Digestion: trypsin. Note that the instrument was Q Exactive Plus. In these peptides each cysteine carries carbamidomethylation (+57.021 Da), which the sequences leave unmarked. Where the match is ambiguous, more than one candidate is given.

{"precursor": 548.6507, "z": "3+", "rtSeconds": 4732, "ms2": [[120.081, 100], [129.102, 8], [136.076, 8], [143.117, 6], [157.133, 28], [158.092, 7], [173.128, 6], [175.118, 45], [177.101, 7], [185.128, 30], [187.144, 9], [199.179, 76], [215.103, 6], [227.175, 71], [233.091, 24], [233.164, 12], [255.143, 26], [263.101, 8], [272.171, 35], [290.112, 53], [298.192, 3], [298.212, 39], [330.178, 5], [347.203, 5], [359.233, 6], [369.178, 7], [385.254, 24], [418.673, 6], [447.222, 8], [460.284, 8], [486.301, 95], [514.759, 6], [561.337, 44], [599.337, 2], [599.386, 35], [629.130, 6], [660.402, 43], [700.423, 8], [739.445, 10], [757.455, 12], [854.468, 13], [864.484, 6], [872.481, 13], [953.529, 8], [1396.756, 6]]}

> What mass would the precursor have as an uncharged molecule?
1642.930 Da; that is (m/z − 1.00728) times 3.

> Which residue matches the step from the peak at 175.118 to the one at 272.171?
With a residue mass of 97.053, proline (P) matches the gap of 97.053.

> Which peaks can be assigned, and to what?
y1 (175.118); y2 (272.171); y3 (385.254); y4 (486.301); y5 (599.386); y7 (757.455); y8 (872.481); b2 (227.175); b3 (298.212); y1-NH3 (158.092); y2-NH3 (255.143); y7-H2O (739.445); y8-H2O (854.468); a2 (199.179); internal-LA-CO (157.133); internal-LA (185.128); internal-DV (215.103); internal-FD (263.101); internal-ALFD (447.222); Imm-F (120.081)

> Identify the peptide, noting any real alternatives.
- ILALFDVDGTLTIPR (confidence 0.99)

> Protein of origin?
Phosphomannomutase (PTTT1_LOCUS18833, A0A8J9S4Z1), residues 10 to 24.

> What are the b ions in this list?
b2 and b3.